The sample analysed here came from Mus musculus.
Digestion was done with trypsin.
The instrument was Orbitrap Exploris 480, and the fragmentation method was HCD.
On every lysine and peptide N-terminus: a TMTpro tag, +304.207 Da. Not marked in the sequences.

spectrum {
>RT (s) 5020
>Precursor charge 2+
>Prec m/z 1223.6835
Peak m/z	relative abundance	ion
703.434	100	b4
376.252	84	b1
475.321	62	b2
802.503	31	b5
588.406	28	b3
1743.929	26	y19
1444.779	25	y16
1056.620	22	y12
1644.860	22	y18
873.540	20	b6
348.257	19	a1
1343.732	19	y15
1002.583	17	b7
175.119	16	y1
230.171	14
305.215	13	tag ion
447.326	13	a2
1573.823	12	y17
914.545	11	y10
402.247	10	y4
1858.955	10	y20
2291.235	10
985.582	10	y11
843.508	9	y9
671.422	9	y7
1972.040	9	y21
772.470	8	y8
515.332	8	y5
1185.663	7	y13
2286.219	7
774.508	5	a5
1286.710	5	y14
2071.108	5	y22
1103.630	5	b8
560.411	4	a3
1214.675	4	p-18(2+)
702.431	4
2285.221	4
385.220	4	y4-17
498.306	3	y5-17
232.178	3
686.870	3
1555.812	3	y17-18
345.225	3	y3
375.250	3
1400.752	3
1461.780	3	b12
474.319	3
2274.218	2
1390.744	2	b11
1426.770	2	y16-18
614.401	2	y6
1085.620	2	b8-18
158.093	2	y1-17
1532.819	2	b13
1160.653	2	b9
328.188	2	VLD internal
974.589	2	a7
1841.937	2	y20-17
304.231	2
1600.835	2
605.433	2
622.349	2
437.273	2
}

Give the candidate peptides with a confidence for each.
AVLDVAETGTEAAAATGVIGGIR (prob. 99%)

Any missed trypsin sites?
No site was missed.